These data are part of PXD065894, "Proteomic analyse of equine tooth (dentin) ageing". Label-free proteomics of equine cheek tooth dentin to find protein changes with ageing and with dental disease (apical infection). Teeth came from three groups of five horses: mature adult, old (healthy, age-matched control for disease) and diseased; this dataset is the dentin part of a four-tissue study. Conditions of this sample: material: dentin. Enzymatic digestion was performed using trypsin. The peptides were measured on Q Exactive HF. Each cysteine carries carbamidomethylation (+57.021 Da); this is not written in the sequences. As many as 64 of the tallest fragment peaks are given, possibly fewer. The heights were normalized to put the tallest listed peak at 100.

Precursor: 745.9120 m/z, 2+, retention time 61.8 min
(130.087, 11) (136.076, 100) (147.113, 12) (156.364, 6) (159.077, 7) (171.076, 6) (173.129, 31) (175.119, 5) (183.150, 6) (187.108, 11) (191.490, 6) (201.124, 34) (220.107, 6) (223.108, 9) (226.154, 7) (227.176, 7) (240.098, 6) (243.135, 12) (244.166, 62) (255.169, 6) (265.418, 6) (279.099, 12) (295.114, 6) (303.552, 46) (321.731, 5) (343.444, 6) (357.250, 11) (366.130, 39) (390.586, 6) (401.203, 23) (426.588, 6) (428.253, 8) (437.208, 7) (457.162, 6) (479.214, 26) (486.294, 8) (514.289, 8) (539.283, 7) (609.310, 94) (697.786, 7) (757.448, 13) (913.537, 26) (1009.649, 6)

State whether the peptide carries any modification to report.
No, none.

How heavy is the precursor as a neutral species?
1489.809 Da, i.e. (m/z − 1.00728) × 2.

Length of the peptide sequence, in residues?
A total of 14 residues.

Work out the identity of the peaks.
130.087 is y1-NH3, 136.076 is imm(Y), 147.113 is y1, 159.077 is int(SA), 173.129 is a2, 187.108 is int(VS), 201.124 is b2, 226.154 is y2-H2O, 243.135 is int(LE), 244.166 is y2, 279.099 is int(YD), 357.250 is y3, 366.130 is int(SYD), 401.203 is int(SALE), 479.214 is b4, 486.294 is y4, 757.448 is y7, 913.537 is y9

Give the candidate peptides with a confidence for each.
LSYDVGVSALEIPK 0.99

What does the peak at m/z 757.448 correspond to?
m/z 757.448 is identified as y7, representing the last 7 residues (SALEIPK), charge 1+.

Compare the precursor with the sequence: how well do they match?
The deviation from the calculated m/z of 745.9087 is +4.4 ppm.

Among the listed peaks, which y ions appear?
y1, y2, y3, y4, y7 and y9.

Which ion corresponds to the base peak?
m/z 136.076 represents imm(Y), namely the immonium ion of tyrosine.